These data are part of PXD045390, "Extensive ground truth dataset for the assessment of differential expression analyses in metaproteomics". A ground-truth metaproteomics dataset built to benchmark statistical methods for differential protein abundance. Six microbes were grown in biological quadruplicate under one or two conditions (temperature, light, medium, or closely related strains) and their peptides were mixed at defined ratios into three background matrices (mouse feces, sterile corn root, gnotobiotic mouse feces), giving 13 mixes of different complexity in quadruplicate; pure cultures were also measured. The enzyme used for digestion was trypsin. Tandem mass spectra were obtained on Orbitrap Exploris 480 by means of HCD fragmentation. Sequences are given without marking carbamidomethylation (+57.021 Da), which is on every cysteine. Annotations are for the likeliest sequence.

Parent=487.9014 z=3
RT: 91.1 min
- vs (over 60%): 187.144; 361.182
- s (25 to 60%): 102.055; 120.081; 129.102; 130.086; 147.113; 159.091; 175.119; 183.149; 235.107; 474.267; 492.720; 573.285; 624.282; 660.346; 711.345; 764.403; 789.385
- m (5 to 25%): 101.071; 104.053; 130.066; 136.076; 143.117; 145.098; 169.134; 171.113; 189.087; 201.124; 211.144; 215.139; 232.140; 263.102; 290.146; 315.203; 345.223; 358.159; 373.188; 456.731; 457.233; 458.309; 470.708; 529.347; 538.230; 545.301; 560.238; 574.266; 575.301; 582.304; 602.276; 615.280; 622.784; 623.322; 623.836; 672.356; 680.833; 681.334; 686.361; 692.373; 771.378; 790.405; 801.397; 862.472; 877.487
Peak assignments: 187.144 = a2, 624.282 = y11 2+, 129.102 = y1-H2O, 120.081 = Imm-F, 130.086 = y1-NH3, 147.113 = y1, 215.139 = b2, 615.280 = y11-H2O 2+, 136.076 = Imm-Y, 315.203 = y3, 201.124 = y2-NH3, 681.334 = y12 2+ iso1, 680.833 = y12 2+
Candidates, best first:
#1 TITVTFPADYPAK + a calcium ion in place of two protons (+37.947 Da) (site open) [30%]
#2 anything else [70%]